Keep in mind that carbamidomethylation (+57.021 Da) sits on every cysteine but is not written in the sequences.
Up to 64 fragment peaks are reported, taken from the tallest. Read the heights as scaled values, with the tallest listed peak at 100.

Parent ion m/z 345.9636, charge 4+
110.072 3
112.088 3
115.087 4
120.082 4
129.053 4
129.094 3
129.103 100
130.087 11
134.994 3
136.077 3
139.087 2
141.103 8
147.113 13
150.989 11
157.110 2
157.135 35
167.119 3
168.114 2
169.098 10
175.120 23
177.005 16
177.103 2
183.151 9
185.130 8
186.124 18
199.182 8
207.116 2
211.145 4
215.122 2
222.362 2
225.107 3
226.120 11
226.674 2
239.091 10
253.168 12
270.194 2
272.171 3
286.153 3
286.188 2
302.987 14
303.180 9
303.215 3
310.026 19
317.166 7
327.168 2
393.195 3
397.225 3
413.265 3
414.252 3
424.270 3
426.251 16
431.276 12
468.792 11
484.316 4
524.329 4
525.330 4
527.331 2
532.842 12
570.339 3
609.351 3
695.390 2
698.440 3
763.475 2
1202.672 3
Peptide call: GKMPLRGPLQRK
Confidence in the match: almost certain, 99%
Mods: none
Chemical formula: C60H109N21O14S
Theoretical neutral mass: 1379.8184 Da
Explained intensity: 42%
Bond coverage: 7 of 11
Neutral mass: 1379.825 Da
Residues whose order the peaks leave open: G1-K2, L5-R6, G7-L9
Matched peaks:
147.113: y1
303.215: y2
431.276: y3
698.440: y6
484.316: y8^2
532.842: y9^2
186.124: b2
317.166: b3
129.103: y1-H2O
130.087: y1-NH3
286.188: y2-NH3
413.265: y3-H2O
414.252: y3-NH3
527.331: y4-NH3
524.329: y9-NH3^2
168.114: b2-H2O
169.098: b2-NH3
609.351: b11-NH3^2
424.270: internal PLRG
112.088: immonium R-NH3

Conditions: The sample material stems from Homo sapiens. The proteins were cleaved with trypsin. The peptide ions were fragmented by HCD.